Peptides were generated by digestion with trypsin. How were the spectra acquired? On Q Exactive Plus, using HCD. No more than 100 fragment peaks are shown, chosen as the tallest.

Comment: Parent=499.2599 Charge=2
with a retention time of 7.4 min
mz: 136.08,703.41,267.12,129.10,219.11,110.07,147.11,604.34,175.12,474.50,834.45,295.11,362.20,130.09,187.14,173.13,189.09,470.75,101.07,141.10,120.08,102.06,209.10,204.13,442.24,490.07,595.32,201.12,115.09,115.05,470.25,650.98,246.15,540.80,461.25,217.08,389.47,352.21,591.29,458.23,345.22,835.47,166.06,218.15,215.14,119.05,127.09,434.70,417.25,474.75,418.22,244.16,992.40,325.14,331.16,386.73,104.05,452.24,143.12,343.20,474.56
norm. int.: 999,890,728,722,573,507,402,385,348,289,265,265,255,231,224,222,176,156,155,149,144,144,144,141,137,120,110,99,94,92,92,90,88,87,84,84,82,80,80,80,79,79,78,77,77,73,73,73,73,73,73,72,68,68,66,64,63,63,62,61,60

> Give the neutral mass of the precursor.
996.505 Da, i.e. (m/z − 1.00728) × 2.

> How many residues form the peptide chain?
The peptide is 8 residues long.

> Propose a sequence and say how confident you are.
YMVK(gg)SAGK
Confidence: 99%

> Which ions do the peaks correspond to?
- y1, 147.11
- y2, 204.13
- y4, 362.20
- y5, 604.34
- y6, 703.41
- y6²⁺, 352.21
- y7, 834.45
- b2, 295.11
- y1-H2O, 129.10
- y1-NH3, 130.09
- y6-H2O²⁺, 343.20
- a2, 267.12
- immonium M, 104.05
- immonium Y, 136.08

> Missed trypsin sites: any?
Zero.

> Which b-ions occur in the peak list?
b2.